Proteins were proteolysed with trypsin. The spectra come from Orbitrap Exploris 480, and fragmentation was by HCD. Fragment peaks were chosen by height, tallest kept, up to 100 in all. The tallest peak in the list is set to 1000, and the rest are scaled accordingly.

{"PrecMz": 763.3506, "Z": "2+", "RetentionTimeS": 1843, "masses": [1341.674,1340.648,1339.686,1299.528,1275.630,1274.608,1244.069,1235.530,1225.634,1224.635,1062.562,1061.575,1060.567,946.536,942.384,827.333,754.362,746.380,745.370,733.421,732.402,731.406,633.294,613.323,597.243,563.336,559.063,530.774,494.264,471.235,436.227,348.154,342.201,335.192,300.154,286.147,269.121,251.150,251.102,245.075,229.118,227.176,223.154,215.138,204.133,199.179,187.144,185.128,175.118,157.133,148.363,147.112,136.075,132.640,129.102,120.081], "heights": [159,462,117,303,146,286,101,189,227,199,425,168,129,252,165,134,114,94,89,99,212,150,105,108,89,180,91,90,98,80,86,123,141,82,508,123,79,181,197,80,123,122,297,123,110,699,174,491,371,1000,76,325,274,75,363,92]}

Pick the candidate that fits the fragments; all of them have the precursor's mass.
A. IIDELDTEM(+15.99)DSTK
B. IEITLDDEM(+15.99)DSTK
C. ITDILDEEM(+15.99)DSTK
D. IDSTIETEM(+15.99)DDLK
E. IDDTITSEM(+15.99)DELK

Answer: A
b and y ions matched in the spectrum: 7 for A, 2 for B, 3 for C, 2 for D and 2 for E.

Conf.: near certain
Annotation: a2 = 199.18; y1-H2O = 129.10; y1 = 147.11; y11 = 1299.53; y11-CH4SO = 1235.53; y8 = 942.38; b3 = 342.20; y7 = 827.33; b2 = 227.18; y3 = 335.19